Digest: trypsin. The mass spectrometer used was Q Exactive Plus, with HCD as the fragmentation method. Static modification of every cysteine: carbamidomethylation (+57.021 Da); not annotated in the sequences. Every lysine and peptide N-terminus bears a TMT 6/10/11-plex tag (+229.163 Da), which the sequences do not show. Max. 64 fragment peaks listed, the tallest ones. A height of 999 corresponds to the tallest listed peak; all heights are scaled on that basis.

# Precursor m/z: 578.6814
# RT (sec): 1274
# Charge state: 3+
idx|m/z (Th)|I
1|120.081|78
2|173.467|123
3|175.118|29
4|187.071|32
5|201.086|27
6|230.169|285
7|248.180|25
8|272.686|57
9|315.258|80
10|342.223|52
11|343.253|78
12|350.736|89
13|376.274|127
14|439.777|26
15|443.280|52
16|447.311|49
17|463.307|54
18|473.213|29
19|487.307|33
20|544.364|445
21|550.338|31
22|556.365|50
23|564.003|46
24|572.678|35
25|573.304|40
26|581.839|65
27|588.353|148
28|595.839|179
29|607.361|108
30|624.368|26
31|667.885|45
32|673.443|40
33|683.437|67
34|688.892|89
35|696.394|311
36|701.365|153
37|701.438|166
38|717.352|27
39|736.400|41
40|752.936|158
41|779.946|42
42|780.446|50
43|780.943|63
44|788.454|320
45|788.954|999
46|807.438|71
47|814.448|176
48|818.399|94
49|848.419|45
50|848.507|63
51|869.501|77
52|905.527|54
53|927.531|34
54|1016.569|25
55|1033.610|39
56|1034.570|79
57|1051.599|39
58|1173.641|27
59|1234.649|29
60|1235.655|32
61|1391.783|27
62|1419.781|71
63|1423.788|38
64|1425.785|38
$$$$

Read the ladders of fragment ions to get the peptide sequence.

Precursor neutral mass is 1733.022 Da (m/z 578.6814, charge state 3+).

y ions: C-terminus first, starting mass water plus a proton (19.018):
y1 376.274: +357.256 = K(+229.16)
y2 447.311: +71.037 = A
y3 544.364: +97.053 = P
y 1391.783: +847.419 = an unresolved gap
Step from the last y ion to MH+: 342.25 = L/I with the terminal +229.16

With a proton (1.007) as the starting point, the b ladder from the N-terminus reads:
b1 343.253: +342.246 = L/I with the terminal +229.16
b3 487.307: +144.054 = possibly G + S
b4 588.353: +101.046 = T
b5 701.438: +113.085 = L/I
b6 848.507: +147.069 = F
b7 905.527: +57.020 = G
b8 1034.570: +129.043 = E

b 1034.570 plus y 544.364 differs from the neutral mass plus two protons by 156.10 = R

The steps fix L[144.054]TLFGERPAK, where a mass stands for residues that they leave open. Each L may be isoleucine.

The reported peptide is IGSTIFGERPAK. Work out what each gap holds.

- GS: calculated 144.053, observed 144.054
Its calculated mass is 1733.024 Da, and the precursor gives 1733.022.

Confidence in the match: confident, 99%
Matched peaks: 120.08 is immonium F | 187.07 is int GE | 230.17 is intact tag | 272.69 is y_3++ | 315.26 is a_1 | 342.22 is y_4-NH3++ | 343.25 is b_1 | 350.74 is y_4++ | 376.27 is y_1 | 447.31 is y_2 | 487.31 is b_3 | 544.36 is y_3 | 572.68 is parent-H2O+++ | 588.35 is b_4 | 595.84 is b_9++ | 624.37 is y_9++ | 667.89 is y_10++ | 673.44 is a_5 | 696.39 is y_11++ | 701.44 is b_5 | 848.51 is b_6 | 869.50 is y_6-NH3 | 905.53 is b_7 | 1034.57 is b_8 | 1173.64 is b_9-NH3 | 1391.78 is y_11